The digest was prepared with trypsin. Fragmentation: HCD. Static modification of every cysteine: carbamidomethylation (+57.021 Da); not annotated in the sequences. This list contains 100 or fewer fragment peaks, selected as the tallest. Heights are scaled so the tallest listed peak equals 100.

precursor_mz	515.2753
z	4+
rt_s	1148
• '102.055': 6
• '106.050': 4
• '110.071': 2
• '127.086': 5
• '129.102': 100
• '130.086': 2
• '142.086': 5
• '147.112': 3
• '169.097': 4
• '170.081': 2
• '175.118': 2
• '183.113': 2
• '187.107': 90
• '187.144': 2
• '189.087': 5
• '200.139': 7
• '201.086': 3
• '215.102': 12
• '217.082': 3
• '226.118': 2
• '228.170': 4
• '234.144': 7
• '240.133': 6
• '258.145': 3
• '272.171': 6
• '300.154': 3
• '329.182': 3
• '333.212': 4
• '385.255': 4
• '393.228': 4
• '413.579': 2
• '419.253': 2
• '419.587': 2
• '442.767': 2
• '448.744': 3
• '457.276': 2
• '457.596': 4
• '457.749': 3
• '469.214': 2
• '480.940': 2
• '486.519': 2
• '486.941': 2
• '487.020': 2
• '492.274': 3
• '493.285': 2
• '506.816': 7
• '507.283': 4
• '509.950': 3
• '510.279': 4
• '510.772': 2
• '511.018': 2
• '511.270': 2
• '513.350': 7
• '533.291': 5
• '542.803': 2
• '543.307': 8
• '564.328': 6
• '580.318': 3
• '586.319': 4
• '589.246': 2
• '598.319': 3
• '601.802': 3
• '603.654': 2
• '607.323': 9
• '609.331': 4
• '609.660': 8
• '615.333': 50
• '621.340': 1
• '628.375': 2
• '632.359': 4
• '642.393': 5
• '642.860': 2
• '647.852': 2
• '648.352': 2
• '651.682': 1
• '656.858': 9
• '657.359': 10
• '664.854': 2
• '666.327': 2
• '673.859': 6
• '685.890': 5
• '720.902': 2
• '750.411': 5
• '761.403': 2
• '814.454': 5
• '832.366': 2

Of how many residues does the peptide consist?
Its length is 17 residues.

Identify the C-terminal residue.
Arginine (R)

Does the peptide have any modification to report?
The answer is no.

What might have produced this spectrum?
DVSEKEDKDKNKEKIPR (very high, 99%)

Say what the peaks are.
102.06 is E immonium | 175.12 is y1 | 187.11 is a2 | 189.09 is internal-SE-CO | 215.10 is b2 | 217.08 is internal-SE | 240.13 is internal-EK-H2O | 258.15 is internal-EK | 272.17 is y2 | 385.26 is y3 | 419.25 is y10+++ | 419.59 is y10+++ isotope | 442.77 is y7++ | 457.60 is y11+++ | 486.52 is y16++++ | 506.82 is y8++ | 510.77 is precursor-H2O++++ | 511.02 is precursor-NH3++++ | 511.27 is precursor-NH3++++ isotope | 513.35 is y4 | 543.31 is y13+++ | 564.33 is y9++ | 586.32 is y14+++ | 615.33 is y15+++ | 628.38 is y10++ | 642.39 is y5 | 648.35 is y16+++ | 685.89 is y11++ | 750.41 is y12++ | 814.45 is y13++